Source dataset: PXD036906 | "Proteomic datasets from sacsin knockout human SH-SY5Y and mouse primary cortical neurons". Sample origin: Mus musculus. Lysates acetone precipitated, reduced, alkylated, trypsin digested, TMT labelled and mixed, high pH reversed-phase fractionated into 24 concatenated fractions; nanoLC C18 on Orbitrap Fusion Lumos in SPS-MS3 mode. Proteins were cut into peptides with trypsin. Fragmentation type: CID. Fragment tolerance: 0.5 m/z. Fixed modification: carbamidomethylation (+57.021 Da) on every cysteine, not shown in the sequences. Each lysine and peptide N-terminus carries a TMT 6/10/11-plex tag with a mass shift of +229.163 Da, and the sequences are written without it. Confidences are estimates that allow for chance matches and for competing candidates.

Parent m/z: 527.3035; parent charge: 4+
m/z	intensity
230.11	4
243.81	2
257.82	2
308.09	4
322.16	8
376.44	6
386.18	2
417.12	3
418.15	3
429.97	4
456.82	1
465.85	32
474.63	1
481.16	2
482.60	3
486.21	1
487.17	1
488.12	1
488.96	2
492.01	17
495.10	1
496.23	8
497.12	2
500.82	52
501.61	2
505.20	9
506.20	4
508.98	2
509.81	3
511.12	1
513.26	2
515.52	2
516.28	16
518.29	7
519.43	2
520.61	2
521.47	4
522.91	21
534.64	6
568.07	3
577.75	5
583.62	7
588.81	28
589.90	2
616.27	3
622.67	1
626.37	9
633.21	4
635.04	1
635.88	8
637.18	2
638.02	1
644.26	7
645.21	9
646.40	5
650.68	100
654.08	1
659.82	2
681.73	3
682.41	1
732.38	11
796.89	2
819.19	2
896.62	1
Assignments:
m/z 376.44: y1
m/z 505.20: y2
m/z 588.81: y5++
m/z 732.38: y8++
m/z 796.89: y9++
m/z 465.85: b6++
m/z 492.01: b8+++
m/z 496.23: b2-H2O
m/z 626.37: b3-NH3
m/z 522.91: p-H2O++++
m/z 497.12: b2-H2O M+1
m/z 506.20: y2 M+1
Top hit: RQETADKWQEK
How sure: 0.99
Mods: only the fixed ones
Molecular formula: C84[13C]12H155N22[15N]3O27
Theoretical neutral mass: 2105.1838 Da
Mass error: +0.5 ppm
Bonds covered: 6 of 10
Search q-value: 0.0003
Protein match: Spectrin beta chain (Sptbn2, Q68FG2)
Position in protein: 1995-2005
Species: Mus musculus